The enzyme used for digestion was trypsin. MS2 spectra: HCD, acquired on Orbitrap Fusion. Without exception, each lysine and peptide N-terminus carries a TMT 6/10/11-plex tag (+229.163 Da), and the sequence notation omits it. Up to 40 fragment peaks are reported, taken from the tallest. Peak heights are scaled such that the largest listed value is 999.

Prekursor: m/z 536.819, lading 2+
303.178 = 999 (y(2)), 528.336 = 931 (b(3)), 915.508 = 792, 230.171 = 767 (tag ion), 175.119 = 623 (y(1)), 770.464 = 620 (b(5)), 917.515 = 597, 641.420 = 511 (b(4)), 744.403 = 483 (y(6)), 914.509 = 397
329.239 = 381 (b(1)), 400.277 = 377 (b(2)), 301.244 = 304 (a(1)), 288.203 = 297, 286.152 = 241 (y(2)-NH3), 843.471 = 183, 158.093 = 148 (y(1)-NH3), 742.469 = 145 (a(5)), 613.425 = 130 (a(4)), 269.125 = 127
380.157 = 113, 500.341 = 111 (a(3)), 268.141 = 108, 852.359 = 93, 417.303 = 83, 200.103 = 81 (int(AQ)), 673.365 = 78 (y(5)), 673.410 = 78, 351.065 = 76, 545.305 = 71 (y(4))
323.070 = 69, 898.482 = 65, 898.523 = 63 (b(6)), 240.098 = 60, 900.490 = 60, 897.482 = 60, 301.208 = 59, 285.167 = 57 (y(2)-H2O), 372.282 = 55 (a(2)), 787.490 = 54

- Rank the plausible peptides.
  VAQLEQR (prob. 98%)

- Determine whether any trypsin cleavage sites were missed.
  Missed cleavages: none.